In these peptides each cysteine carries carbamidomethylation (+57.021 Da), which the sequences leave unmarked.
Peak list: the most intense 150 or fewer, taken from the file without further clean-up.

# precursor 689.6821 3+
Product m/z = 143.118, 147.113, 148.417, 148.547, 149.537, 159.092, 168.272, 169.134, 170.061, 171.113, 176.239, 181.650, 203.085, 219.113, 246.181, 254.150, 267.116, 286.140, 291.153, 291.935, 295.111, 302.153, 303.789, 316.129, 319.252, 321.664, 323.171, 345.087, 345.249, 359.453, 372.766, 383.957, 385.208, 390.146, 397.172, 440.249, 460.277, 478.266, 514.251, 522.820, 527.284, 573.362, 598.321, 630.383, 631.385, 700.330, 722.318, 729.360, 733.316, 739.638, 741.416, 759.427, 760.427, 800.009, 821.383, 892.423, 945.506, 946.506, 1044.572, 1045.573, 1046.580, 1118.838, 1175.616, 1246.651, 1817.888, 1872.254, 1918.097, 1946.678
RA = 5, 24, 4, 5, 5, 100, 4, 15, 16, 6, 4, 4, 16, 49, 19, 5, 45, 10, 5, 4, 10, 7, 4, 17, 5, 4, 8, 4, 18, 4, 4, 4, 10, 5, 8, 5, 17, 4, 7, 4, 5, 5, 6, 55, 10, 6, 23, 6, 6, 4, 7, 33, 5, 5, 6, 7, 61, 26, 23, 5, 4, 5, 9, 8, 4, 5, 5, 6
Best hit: YMSSGPVVAMVWEGLDVVK
Estimated probability: 99%
Elemental formula: C94H147N21O27S2
Theoretical neutral mass: 2066.0217 Da
Explained intensity: 71%
Backbone bonds with an ion: 13 of 18
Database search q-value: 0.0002
Neutral mass: 2066.024 Da
Ions assigned: VA-CO internal (143.118), y1 (147.113), immonium W (159.092), VA internal (171.113), AM internal (203.085), y2 (246.181), GPV internal (254.150), a2 (267.116), GLD internal (286.140), b2 (295.111), VAM internal (302.153), WE internal (316.129), y3 (345.249), GLDV internal (385.208), y4 (460.277), y5 (573.362), y6 (630.383), y6 isotope (631.385), b7 (722.318), y7-H2O (741.416), y7 (759.427), y7 isotope (760.427), b8 (821.383), b9 (892.423), y8 (945.506), y8 isotope (946.506), y9 (1044.572), y9 isotope (1045.573), y9 2nd isotope (1046.580), y10 (1175.616), y11 (1246.651)

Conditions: Digestion of the proteins employed trypsin. Instrument of acquisition: Q Exactive.